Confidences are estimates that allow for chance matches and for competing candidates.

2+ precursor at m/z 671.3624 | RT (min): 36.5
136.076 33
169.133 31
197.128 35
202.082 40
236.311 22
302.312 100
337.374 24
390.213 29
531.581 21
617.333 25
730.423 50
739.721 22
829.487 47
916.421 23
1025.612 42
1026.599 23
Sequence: SNDPVVIVQGWK
Match probability: 99%
Formula: C61H96N16O18; Calculated monoisotopic mass: 1340.7089 Da; Bonds covered: 6 of 11; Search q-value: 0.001; Order not fixed by the main ion series: S1-N2, P4-V5, V8-Q9, G10-K12
Matched peaks: 730.42 is y6+; 829.49 is y7+; 1025.61 is y9+; 202.08 is b2+; 197.13 is int PV; 169.13 is int PV-CO; 390.21 is y3+; 617.33 is y5+

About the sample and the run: Organisms in this study: Hordeum vulgare and Rhizopus arrhizus. Brewer's spent grain, a brewing side stream, was fermented in solid state with the edible fungus Rhizopus oryzae to make a protein-rich extract for food use. Proteomics characterised the protein composition of raw and fermented spent grain and of protein extracts made from fermented and non-fermented grain, including different fermentation times. The sample: treatment: solid-state fermentation with Rhizopus oryzae; material: brewer's spent grain. The protease here was trypsin. Peptides were fragmented with HCD and the spectra were recorded on Q Exactive HF.